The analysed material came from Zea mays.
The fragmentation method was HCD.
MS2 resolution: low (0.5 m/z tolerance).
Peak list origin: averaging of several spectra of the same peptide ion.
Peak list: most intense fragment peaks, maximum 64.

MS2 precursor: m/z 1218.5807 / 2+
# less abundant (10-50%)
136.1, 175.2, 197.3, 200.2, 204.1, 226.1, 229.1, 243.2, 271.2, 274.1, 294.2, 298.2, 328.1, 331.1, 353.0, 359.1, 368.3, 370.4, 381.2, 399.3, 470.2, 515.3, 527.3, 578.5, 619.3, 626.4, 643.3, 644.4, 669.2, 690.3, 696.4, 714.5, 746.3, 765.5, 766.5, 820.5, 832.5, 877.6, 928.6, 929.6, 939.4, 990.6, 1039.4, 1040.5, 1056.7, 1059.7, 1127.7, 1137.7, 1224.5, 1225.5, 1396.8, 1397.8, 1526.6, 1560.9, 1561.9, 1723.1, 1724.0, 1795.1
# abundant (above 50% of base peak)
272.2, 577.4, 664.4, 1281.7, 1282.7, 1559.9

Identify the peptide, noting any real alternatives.
AAMLGAQAYYDGPAQYTSPVSFK
Reliability: 99%

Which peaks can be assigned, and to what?
136.1 (Imm-Y), 274.1 (b3), 294.2 (y2), 381.2 (y3), 515.3 (b6), 577.4 (y5), 578.5 (y5 13C), 626.4 (b7-NH3), 643.3 (b7), 664.4 (y6), 696.4 (b8-H2O), 714.5 (b8), 765.5 (y7), 766.5 (y7 13C), 877.6 (b9), 928.6 (y8), 929.6 (y8 13C), 1040.5 (b10), 1056.7 (y9), 1127.7 (y10), 1224.5 (y11), 1281.7 (y12), 1282.7 (y12 13C), 1396.8 (y13), 1397.8 (y13 13C), 1559.9 (y14), 1560.9 (y14 13C)

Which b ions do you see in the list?
b3, b6, b7, b8, b9 and b10.

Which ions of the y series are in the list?
y2, y3, y5, y6, y7, y8, y9, y10, y11, y12, y13 and y14.

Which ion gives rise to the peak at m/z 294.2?
The peak at m/z 294.2 is y2: the last 2 residues (FK), charge 1+.